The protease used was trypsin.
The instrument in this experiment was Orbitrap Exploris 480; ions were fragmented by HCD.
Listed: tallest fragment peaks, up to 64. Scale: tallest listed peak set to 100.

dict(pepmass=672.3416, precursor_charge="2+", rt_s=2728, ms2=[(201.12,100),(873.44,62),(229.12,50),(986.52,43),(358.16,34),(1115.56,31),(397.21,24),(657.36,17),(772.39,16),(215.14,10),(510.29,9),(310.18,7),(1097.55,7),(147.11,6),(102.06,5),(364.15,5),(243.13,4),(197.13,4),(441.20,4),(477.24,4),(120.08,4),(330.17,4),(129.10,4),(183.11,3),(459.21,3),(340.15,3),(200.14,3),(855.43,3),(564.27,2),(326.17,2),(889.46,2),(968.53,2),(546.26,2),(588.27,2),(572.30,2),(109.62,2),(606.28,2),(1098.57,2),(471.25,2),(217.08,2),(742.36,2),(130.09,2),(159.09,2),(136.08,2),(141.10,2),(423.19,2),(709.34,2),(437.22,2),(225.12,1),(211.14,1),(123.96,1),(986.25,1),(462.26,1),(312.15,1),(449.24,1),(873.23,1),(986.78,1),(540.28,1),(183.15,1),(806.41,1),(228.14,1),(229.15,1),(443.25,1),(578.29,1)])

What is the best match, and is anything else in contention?
DLEITDFLSYK (prob. 99%)

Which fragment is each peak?
- 102.06: E immonium
- 120.08: F immonium
- 129.10: y1-H2O
- 130.09: y1-NH3
- 136.08: Y immonium
- 147.11: y1
- 197.13: int IT-H2O
- 201.12: a2
- 215.14: int IT
- 217.08: int TD
- 225.12: int LE-H2O
- 229.12: b2
- 243.13: int LE
- 310.18: y2
- 330.17: a3
- 340.15: b3-H2O
- 358.16: b3
- 364.15: int TDF
- 397.21: y3
- 437.22: y7 2+
- 459.21: int EITD
- 471.25: b4
- 477.24: int ITDF
- 510.29: y4
- 657.36: y5
- 772.39: y6
- 873.44: y7
- 986.52: y8
- 1097.55: y9-H2O
- 1115.56: y9

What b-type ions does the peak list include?
b2, b3 and b4.

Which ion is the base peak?
m/z: 201.12 | Ion: a2 | Description: the first 2 residues (DL), charge 1+, minus CO

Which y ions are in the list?
y1, y2, y3, y4, y5, y6, y7, y8 and y9.